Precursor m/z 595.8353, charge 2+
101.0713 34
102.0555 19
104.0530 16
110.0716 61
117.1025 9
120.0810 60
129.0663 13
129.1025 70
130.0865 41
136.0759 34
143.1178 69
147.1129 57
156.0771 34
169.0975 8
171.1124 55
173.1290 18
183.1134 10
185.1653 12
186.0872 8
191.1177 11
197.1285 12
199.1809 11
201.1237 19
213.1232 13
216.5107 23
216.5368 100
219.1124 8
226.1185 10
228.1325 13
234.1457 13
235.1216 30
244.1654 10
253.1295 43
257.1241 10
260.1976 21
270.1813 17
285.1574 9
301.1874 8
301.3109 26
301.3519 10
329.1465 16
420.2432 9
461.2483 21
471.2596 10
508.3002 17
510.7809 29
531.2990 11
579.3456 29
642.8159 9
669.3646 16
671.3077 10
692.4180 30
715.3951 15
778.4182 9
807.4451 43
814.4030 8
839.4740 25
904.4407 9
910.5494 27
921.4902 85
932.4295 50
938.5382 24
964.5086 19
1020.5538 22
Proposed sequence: GLVNDLARVPH
Chance of being right: 99%
Also possible: n/a
Calculated monoisotopic mass: 1189.6568 Da | Cleavages seen: 9 of 10 | Taxon: Mus musculus | Precursor neutral mass: 1189.656 Da
Annotated peaks:
101.0713 34 unknown
102.0555 19 unknown
104.0530 16 unknown
110.0716 61 imm(H)
117.1025 9 unknown
120.0810 60 unknown
129.0663 13 unknown
129.1025 70 unknown
130.0865 41 unknown
136.0759 34 unknown
143.1178 69 a2+
147.1129 57 unknown
156.0771 34 y1+
169.0975 8 unknown
171.1124 55 b2+
173.1290 18 unknown
183.1134 10 unknown
185.1653 12 unknown
186.0872 8 unknown
191.1177 11 unknown
197.1285 12 unknown
199.1809 11 unknown
201.1237 19 unknown
213.1232 13 unknown
216.5107 23 unknown
216.5368 100 unknown
219.1124 8 unknown
226.1185 10 unknown
228.1325 13 unknown
234.1457 13 unknown
235.1216 30 unknown
244.1654 10 unknown
253.1295 43 y2+
257.1241 10 unknown
260.1976 21 unknown
270.1813 17 b3+
285.1574 9 unknown
301.1874 8 unknown
301.3109 26 unknown
301.3519 10 unknown
329.1465 16 internal VND
420.2432 9 b8++
461.2483 21 y8++
471.2596 10 unknown
508.3002 17 y4+
510.7809 29 y9++
531.2990 11 unknown
579.3456 29 y5+
642.8159 9 unknown
669.3646 16 unknown
671.3077 10 unknown
692.4180 30 y6+
715.3951 15 unknown
778.4182 9 unknown
807.4451 43 y7+
814.4030 8 unknown
839.4740 25 b8+
904.4407 9 unknown
910.5494 27 a9+
921.4902 85 y8+
932.4295 50 unknown
938.5382 24 b9+
964.5086 19 unknown
1020.5538 22 y9+

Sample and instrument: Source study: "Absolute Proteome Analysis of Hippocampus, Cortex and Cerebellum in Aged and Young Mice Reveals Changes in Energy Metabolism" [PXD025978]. The sample is from Mus musculus. The sample: strain: C57BL/10J; extract: SDS lysate, MED FASP LysC and trypsin digest. Proteins were cut into peptides with trypsin. Mass spectrometer Q Exactive HF, fragmentation HCD.